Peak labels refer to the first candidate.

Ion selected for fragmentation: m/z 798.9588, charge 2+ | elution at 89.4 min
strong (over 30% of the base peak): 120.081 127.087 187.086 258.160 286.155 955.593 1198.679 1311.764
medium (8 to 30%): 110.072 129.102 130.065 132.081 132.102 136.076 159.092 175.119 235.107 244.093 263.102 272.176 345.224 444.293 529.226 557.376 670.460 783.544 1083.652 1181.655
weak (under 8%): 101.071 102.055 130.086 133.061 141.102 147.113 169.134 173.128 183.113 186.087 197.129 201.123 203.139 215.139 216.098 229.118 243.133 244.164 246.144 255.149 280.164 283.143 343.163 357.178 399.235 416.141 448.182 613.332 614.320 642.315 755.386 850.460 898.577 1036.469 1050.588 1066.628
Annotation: 175.119 y1 +R, 345.224 y3 +GL, 444.293 y4 +V, 557.376 y5 +L, 670.460 y6 +I, 783.544 y7 +I, 898.577 y8 +D, 955.593 y9 +G, 1083.652 y10 +Q, 1198.679 y11 +N(deam), 1311.764 y12 +I, 286.155 b2 +VW, 399.235 b3 +I, 1066.628 y10-NH3, 1181.655 y11-NH3, 258.160 a2, 186.087 internal QG, 201.123 internal IN(deam)-CO, 216.098 internal N(deam)Q-CO, 229.118 internal IN(deam), 244.093 internal N(deam)Q, 357.178 internal IN(deam)Q, 416.141 internal N(deam)QGD, 101.071 immonium Q, 159.092 immonium W
Possible sequences:
1) VWIN(deam)QGDIILVGLR (prob. 99%)
Modified residues: deamidation on N4
Mass error: -0.3 ppm
Cleavages seen: 11 of 13
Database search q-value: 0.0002
Neutral mass: 1595.903 Da

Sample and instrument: The origin of the sample is Drosophila melanogaster. The digestion used trypsin. The measurements used Q Exactive as the mass spectrometer and HCD for fragmentation.